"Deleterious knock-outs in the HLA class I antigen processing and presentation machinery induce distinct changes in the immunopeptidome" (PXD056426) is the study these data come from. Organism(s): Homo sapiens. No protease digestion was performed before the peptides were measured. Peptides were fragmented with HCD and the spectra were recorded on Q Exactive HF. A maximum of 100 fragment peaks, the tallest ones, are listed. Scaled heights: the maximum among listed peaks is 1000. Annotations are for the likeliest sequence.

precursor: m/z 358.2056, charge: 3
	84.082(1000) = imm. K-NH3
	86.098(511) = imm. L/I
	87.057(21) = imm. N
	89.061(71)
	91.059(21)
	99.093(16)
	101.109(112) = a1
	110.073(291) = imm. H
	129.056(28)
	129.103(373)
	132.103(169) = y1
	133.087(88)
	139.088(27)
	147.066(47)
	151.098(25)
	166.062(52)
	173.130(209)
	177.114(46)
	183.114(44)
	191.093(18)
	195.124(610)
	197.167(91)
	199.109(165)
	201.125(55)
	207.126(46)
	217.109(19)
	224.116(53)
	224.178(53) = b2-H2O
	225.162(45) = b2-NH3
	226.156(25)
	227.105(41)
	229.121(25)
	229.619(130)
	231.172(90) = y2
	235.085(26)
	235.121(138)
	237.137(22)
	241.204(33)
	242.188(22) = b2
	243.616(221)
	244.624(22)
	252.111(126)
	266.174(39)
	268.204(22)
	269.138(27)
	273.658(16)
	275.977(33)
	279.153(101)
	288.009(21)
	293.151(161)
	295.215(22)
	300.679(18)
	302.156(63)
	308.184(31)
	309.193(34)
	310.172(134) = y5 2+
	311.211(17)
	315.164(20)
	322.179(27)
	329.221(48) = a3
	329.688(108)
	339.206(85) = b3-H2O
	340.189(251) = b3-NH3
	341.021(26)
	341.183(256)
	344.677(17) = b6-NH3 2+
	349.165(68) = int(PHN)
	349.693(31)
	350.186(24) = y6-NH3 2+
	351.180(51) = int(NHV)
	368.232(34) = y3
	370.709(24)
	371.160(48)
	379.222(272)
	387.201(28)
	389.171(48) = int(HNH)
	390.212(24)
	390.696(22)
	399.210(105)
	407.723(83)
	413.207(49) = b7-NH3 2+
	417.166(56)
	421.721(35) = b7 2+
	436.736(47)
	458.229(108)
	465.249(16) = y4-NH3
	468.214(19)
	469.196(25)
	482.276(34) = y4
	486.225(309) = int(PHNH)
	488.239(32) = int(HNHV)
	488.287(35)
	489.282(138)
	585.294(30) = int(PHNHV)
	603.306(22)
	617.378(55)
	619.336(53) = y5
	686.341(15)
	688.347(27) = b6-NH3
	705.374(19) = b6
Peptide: KLDPHNHVL
How sure: 99%
Molecular formula: C48H77N15O13; Matched intensity: 42%; Bonds covered: 6 of 8; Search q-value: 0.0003; Protein: Stress-induced-phosphoprotein 1 (STIP1, P31948); Measured neutral mass: 1071.595 Da; Order taken from the database: K1-L2, D3-P4